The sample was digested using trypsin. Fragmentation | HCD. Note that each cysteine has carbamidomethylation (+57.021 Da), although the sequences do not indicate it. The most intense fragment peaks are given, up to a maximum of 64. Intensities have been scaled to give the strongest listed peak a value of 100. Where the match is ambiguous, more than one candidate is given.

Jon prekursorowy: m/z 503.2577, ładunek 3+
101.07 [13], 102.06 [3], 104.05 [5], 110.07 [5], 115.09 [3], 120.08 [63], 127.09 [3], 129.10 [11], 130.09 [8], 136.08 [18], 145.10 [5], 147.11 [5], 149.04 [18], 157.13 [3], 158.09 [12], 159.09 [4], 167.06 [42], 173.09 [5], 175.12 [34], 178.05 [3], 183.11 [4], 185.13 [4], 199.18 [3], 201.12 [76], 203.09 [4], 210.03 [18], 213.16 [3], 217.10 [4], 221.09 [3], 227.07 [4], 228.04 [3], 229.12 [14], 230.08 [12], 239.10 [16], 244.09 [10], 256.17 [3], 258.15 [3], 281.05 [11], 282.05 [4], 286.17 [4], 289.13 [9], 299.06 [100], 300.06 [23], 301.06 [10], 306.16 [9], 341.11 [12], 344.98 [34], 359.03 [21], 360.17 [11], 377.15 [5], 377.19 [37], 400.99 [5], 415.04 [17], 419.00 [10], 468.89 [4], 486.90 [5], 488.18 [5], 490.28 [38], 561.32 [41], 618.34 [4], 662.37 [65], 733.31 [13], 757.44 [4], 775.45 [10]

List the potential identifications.
DLQDNFLTALAMR (prob. 0.99)

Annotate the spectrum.
201.12 is a(2), 662.37 is y(6), 120.08 is Imm-F, 561.32 is y(5), 490.28 is y(4), 377.19 is y(3), 175.12 is y(1), 229.12 is b(2), 101.07 is Imm-Q, 733.31 is b(6), 158.09 is y(1)-NH3, 230.08 is internal DN, 360.17 is y(3)-NH3, 244.09 is internal QD, 775.45 is y(7), 306.16 is y(2), 289.13 is y(2)-NH3, 104.05 is Imm-M, 173.09 is internal TA, 145.10 is internal TA-CO, 377.15 is internal DNF, 286.17 is internal LTA, 757.44 is y(7)-H2O, 203.09 is internal AM, 185.13 is internal AL, 256.17 is internal ALA, 157.13 is internal AL-CO

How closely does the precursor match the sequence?
By calculation the m/z is 503.2573, which means an error of +0.8 ppm.

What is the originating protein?
Cilia- and flagella-associated protein 299 (CFAP299, Q6V702), residues 89 to 101.